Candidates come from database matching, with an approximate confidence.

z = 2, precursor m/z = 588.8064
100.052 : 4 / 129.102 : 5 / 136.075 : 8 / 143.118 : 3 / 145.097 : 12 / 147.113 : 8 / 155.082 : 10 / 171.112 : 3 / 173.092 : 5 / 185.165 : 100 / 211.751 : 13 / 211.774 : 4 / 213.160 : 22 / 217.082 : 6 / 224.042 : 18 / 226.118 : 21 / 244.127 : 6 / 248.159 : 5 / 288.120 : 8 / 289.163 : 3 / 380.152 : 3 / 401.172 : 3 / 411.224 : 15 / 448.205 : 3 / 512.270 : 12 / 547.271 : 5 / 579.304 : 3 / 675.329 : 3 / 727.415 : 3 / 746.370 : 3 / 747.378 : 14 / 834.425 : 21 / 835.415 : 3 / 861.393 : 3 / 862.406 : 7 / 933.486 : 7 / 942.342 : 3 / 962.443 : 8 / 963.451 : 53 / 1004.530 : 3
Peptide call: ATAVSSIVDADK - near certain, 99%
Modifications: none | Formula: C49H85N13O20 | Calculated mass: 1175.6034 Da | Explained intensity: 28% | Bonds covered: 7 of 11 | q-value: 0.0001 | Protein: Peptidoglycan DL-endopeptidase CwlO (cwlO, P40767) | Residues: 154-165 | Protein's organism: Bacillus subtilis
Assigned peaks:
* 129.102 = y1-H2O
* 145.097 = a2
* 147.113 = y1
* 155.082 = b2-H2O
* 173.092 = b2
* 226.118 = b3-H2O
* 244.127 = b3
* 448.205 = y4
* 547.271 = y5
* 747.378 = y7
* 834.425 = y8
* 933.486 = y9
* 1004.530 = y10

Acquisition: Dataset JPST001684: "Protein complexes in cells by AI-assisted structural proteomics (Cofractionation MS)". The sample derives from Bacillus subtilis subsp. subtilis str. 168. Sample conditions: strain: 168. Proteins were digested with trypsin. Data acquired on Q Exactive.